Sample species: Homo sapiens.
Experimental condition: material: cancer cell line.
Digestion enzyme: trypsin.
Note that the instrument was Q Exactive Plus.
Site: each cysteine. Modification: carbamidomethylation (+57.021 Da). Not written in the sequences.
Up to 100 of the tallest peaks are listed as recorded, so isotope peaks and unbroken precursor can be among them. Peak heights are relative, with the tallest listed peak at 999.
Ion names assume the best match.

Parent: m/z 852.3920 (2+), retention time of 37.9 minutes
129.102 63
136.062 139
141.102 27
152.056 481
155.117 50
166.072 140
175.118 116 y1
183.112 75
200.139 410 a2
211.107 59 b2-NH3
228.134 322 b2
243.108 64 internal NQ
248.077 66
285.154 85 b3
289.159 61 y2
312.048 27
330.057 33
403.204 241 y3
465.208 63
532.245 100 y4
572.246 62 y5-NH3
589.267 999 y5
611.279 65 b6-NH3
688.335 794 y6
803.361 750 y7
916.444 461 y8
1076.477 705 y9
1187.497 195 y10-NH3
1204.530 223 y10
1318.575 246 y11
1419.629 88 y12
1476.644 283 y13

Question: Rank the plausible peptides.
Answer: NLGTNQCLDVGENNR (near certain)

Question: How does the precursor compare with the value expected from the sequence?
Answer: Error in ppm: +0.1 (calculated m/z 852.3919).

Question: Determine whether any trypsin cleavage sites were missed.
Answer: No missed sites.

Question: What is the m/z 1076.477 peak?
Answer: Peak m/z 1076.477 -> y9: the last 9 residues (CLDVGENNR), charge 1+.

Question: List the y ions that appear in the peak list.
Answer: y1, y2, y3, y4, y5, y6, y7, y8, y9, y10, y11, y12 and y13.